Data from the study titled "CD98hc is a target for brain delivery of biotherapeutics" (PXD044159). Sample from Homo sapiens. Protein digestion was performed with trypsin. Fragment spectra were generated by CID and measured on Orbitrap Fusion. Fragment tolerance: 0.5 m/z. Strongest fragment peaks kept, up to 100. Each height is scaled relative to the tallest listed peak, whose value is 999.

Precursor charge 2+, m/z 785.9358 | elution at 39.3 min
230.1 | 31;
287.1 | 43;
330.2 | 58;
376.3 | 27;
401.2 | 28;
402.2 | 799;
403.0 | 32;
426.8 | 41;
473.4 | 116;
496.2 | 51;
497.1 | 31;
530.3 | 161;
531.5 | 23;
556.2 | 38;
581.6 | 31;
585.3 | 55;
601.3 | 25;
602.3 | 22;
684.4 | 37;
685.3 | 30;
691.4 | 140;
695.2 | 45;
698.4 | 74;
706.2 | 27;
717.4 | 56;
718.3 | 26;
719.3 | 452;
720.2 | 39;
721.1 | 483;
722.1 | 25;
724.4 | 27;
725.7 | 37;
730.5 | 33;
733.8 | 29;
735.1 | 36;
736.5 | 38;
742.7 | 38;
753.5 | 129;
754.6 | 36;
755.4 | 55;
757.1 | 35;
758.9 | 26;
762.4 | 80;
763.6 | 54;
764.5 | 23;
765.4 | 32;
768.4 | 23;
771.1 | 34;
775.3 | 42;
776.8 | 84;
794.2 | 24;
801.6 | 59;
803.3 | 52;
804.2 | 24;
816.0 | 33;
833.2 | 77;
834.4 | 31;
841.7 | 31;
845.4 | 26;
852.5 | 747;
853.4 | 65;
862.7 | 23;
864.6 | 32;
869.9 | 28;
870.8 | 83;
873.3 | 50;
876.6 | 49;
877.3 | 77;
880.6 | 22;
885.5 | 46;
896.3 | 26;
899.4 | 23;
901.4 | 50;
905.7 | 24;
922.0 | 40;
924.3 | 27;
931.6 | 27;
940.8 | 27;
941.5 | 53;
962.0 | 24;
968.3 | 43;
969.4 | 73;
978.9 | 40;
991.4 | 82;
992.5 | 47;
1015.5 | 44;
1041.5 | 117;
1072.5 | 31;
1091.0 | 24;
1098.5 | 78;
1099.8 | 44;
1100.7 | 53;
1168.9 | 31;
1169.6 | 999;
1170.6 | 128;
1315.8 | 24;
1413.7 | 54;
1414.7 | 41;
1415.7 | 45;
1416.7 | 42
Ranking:
1) [TMT6plex]-GDPGYPGPAGPK[TMT6plex], confident
Chemical formula: C66[13C]8H113N15[15N]2O20 | Mass error: +0.9 ppm | Bond coverage: 11 of 11 | Protein's organism: Homo sapiens
Labelled peaks: {"y1": 376.3, "y2": 473.4, "y3": 530.3, "y4": 601.3, "y5": 698.4, "y6": 755.4, "y7": 852.5, "y8": 1015.5, "y9": 1072.5, "y10": 1169.6, "b1": 287.1, "b2": 402.2, "b5": 719.3, "b7": 873.3, "b9": 1041.5, "b10": 1098.5, "a5": 691.4, "a7": 845.4, "precursor-H2O²⁺": 776.8, "b2+i": 403.0, "b5+i": 720.2, "y7+i": 853.4, "y10+i": 1170.6}